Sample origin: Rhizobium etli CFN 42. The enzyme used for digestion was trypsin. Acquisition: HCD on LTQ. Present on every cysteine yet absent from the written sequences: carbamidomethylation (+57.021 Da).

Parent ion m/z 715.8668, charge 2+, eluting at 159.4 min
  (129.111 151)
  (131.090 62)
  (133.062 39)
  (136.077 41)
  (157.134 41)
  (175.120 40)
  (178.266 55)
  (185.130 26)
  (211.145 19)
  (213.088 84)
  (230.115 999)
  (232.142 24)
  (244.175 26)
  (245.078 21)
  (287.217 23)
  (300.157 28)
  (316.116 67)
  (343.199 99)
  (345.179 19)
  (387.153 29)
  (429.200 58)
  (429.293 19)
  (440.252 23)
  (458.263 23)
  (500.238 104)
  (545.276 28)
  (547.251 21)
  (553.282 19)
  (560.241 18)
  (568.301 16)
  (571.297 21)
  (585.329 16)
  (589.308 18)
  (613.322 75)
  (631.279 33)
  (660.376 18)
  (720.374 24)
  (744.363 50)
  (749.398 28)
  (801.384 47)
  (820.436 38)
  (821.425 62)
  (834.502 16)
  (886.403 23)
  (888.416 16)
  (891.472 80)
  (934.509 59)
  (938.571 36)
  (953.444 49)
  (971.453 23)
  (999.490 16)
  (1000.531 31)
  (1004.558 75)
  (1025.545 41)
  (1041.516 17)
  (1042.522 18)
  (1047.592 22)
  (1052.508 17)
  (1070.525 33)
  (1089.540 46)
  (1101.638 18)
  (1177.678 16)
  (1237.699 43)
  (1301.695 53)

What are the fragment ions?
133.062 = y1 +N; 230.115 = y2 +P; 343.199 = y3 +L; 185.130 = b2 +AI; 300.157 = b3 +D; 429.200 = b4 +E; 500.238 = b5 +A; 613.322 = b6 +L; 744.363 = b7 +M; 801.384 = b8 +G; 888.416 = b9 +S; 213.088 = y2-NH3; 971.453 = b10-H2O; 1070.525 = b11-H2O; 157.134 = a2; 585.329 = a6; 211.145 = internal LP; 245.078 = internal DE; 316.116 = internal DEA; 345.179 = internal GSTV

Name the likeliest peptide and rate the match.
{"AIDEALMGSTVLPN": 0.99}

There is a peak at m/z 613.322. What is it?
m/z 613.322 is labelled b6, which refers to the first 6 residues (AIDEAL), charge 1+.